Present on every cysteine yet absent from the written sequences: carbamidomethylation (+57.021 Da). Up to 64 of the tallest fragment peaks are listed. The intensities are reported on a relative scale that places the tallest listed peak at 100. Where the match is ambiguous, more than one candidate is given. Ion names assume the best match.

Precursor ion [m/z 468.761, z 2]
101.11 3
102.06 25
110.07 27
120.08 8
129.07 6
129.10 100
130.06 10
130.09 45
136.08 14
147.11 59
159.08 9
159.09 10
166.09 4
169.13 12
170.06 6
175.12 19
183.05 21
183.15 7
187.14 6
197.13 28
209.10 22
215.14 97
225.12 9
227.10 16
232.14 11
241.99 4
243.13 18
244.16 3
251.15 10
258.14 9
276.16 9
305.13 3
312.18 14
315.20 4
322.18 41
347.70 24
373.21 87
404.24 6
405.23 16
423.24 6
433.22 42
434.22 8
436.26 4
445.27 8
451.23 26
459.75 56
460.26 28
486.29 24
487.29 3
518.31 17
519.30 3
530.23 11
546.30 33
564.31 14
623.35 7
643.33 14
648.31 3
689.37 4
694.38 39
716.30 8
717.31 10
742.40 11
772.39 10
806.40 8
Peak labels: y1 +K (147.11), y2 +E (276.16), y3 +P (373.21), y4 +I (486.29), y5 +H (623.35), y5(2+) (312.18), y6 +A (694.38), y6(2+) (347.70), y7(2+) +I (404.24), b2 +EI (243.13), b4 +AH (451.23), b5 +I (564.31), y1-18 (129.10), y1-17 (130.09), y2-18 (258.14), b2-18 (225.12), b4-18 (433.22), b5-18 (546.30), b6-18(2+) (322.18), b7-18 (772.39), a1 (102.06), a2 (215.14), a4 (423.24), parent-18(2+) (459.75), internal-AH (209.10), internal-PE (227.10), internal-HI (251.15), K immonium (101.11), H immonium (110.07)
ID: EIAHIPEK, probability 0.99
Modifications: none | Bonds covered: 7 of 7 | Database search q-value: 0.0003 | Species: Bacillus subtilis

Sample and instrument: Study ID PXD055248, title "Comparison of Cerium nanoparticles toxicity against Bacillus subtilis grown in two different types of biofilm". Material from Bacillus subtilis was analysed. Experimental condition: strain: NCIB3610. Protease used: trypsin. Instrument of acquisition: Q Exactive.